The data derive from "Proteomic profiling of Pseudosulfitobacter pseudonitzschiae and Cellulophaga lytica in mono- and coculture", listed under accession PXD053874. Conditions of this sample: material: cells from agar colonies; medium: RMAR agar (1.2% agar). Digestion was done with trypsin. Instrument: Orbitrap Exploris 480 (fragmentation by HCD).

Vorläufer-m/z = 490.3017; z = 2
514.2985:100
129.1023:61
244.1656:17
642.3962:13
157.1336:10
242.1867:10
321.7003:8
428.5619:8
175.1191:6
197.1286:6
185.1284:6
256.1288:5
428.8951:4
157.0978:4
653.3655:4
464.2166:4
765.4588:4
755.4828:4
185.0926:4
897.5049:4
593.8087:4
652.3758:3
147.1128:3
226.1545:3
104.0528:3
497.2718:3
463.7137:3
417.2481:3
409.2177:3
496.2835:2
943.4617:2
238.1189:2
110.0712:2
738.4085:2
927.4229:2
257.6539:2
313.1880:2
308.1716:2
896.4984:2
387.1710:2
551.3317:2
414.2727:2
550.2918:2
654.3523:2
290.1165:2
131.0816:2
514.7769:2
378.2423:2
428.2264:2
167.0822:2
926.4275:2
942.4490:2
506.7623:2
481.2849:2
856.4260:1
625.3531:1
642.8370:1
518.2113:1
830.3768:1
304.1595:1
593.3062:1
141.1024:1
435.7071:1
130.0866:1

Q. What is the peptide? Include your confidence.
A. [Gln->pyro-Glu]-QILKPLER, probability 99%

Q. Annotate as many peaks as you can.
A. y1 = 175.1191 | y2 = 304.1595 | y3 = 417.2481 | y4 = 514.2985 | y4++ = 257.6539 | y5 = 642.3962 | y5++ = 321.7003 | y6 = 755.4828 | y6++ = 378.2423 | y4-H2O = 496.2835 | y4-NH3 = 497.2718 | y5-NH3++ = 313.1880 | a2 = 197.1286 | int. KP = 226.1545 | int. LK = 242.1867
Probable co-eluting peptide: IAPSAMMLTHGIPK (3+, m/z 489.60): y1 = 147.1128 | b2 = 185.1284 | y2 = 244.1656 | y4 = 414.2727 | y5 = 551.3317 | y6 = 652.3758 | y7 = 765.4588 | y8 = 896.4984